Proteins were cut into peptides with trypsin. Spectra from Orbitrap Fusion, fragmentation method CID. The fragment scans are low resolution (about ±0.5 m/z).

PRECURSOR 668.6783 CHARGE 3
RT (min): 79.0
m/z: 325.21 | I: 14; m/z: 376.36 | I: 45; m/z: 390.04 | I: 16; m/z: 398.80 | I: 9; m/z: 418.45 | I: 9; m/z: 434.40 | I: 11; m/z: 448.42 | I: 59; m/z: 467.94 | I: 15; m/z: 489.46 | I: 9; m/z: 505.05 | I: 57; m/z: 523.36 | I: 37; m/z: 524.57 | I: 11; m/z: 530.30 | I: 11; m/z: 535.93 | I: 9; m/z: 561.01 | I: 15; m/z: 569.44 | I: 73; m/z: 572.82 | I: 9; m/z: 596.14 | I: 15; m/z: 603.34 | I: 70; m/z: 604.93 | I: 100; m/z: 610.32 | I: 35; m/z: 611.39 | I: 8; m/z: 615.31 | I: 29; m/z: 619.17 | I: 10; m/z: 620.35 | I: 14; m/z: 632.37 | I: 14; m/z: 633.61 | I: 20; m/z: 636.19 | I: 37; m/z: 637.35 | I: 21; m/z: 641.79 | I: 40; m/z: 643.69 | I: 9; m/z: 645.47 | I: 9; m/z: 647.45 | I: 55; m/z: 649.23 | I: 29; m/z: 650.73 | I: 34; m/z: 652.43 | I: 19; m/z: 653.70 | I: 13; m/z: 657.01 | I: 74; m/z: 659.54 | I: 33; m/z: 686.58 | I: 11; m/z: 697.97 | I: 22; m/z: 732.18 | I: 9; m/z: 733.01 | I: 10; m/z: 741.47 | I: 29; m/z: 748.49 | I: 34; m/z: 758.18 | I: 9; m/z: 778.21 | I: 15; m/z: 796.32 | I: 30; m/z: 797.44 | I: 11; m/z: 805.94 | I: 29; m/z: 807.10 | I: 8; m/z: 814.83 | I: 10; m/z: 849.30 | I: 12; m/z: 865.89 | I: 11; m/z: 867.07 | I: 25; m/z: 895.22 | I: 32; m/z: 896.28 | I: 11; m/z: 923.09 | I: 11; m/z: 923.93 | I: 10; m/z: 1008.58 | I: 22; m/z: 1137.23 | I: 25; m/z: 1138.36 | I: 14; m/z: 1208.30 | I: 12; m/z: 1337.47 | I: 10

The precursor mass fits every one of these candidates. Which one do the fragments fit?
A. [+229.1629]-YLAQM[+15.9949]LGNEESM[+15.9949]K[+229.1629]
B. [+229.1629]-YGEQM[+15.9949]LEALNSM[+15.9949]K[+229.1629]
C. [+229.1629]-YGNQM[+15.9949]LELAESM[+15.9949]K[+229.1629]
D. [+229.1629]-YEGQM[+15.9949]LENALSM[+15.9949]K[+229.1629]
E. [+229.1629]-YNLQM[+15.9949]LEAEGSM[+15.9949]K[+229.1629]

E, [+229.1629]-YNLQM[+15.9949]LEAEGSM[+15.9949]K[+229.1629]. How many b and y ions match? 6 for A, 6 for B, 7 for C, 6 for D and 15 for E.

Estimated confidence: 99%
Peak identities: b8^2+ (604.93) | b7^2+ (569.44) | b3-17 (603.34) | b5^2+ (448.42) | b6^2+ (505.05) | y1 (376.36) | y2 (523.36) | y3 (610.32) | b4 (748.49) | b5 (895.22) | y5 (796.32) | b11^2+ (741.47) | b10^2+ (697.97) | b6 (1008.58) | b3 (620.35) | y6^2+ (434.40) | y5 13C (797.44) | b5 13C (896.28) | b9 (1337.47) | b12^2+ (814.83) | y5^2+ (398.80) | y3 13C (611.39)